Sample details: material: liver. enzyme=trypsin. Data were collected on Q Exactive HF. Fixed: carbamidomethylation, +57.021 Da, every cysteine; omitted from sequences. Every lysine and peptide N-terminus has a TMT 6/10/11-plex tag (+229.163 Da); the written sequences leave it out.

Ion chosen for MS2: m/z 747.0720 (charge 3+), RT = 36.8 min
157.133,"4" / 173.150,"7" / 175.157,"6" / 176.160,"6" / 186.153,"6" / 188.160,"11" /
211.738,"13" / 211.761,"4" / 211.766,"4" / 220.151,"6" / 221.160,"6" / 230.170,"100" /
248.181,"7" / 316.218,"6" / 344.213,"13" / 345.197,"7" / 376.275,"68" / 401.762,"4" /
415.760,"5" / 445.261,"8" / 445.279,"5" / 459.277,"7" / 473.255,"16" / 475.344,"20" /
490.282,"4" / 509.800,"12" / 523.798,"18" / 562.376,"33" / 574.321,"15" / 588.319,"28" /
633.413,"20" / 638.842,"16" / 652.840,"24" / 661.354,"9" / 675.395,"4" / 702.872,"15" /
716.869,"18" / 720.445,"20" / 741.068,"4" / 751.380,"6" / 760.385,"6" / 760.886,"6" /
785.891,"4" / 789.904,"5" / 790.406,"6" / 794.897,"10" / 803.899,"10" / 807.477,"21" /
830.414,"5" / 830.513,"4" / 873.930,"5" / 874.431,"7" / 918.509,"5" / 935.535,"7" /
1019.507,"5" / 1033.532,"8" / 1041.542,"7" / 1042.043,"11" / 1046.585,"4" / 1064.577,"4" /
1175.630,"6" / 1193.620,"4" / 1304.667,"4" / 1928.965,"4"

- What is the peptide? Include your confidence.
  * NEKSEEEQSSASVK [0.99]

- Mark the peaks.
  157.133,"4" none / 173.150,"7" none / 175.157,"6" none / 176.160,"6" none / 186.153,"6" none / 188.160,"11" none /
211.738,"13" none / 211.761,"4" none / 211.766,"4" none / 220.151,"6" none / 221.160,"6" none / 230.170,"100" intact tag /
248.181,"7" none / 316.218,"6" a1 / 344.213,"13" b1 / 345.197,"7" none / 376.275,"68" y1 / 401.762,"4" none /
415.760,"5" b3^2 / 445.261,"8" a2 / 445.279,"5" none / 459.277,"7" b4^2 / 473.255,"16" b2 / 475.344,"20" y2 /
490.282,"4" none / 509.800,"12" none / 523.798,"18" b5^2 / 562.376,"33" y3 / 574.321,"15" none / 588.319,"28" b6^2 /
633.413,"20" y4 / 638.842,"16" none / 652.840,"24" b7^2 / 661.354,"9" none / 675.395,"4" none / 702.872,"15" none /
716.869,"18" b8^2 / 720.445,"20" y5 / 741.068,"4" parent-H2O^3 / 751.380,"6" b9-H2O^2 / 760.385,"6" b9^2 / 760.886,"6" b9^2+i /
785.891,"4" none / 789.904,"5" none / 790.406,"6" none / 794.897,"10" b10-H2O^2 / 803.899,"10" b10^2 / 807.477,"21" y6 /
830.414,"5" b11-H2O^2 / 830.513,"4" b3 / 873.930,"5" b12-H2O^2 / 874.431,"7" b12-H2O^2+i / 918.509,"5" y7-NH3 / 935.535,"7" y7 /
1019.507,"5" none / 1033.532,"8" none / 1041.542,"7" none / 1042.043,"11" none / 1046.585,"4" b5 / 1064.577,"4" y8 /
1175.630,"6" b6 / 1193.620,"4" y9 / 1304.667,"4" b7 / 1928.965,"4" none